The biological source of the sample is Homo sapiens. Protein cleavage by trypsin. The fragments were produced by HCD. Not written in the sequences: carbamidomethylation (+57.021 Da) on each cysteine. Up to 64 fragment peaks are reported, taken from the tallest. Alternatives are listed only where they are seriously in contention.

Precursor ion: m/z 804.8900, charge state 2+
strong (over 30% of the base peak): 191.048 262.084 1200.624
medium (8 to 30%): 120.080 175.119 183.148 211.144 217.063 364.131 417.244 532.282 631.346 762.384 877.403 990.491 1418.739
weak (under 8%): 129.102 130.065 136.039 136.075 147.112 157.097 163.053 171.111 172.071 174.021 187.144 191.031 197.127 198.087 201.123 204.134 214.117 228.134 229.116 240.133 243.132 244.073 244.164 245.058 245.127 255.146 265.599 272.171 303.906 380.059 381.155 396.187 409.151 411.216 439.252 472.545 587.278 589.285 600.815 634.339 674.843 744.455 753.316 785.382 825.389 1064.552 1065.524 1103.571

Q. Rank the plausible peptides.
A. [+43.0058]-M[+15.9949]AFPLLDMVDLER
Certainty: 99%

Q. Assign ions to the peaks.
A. 1200.624 -> y10, 262.084 -> b2, 191.048 -> b1, 990.491 -> y8, 762.384 -> y6, 877.403 -> y7, 120.080 -> imm(F), 175.119 -> y1, 1418.739 -> y12, 183.148 -> int(PL-CO), 211.144 -> int(PL), 417.244 -> y3, 631.346 -> y5, 409.151 -> b3, 381.155 -> a3, 1103.571 -> y9, 439.252 -> int(PLLD), 600.815 -> y10²⁺, 198.087 -> b2-CH4SO, 244.073 -> b2-H2O, 163.053 -> a1, 201.123 -> int(LD-CO), 243.132 -> int(LE), 229.116 -> int(LD), 245.127 -> int(FP)

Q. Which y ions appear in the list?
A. y1, y3, y5, y6, y7, y8, y9, y10 and y12.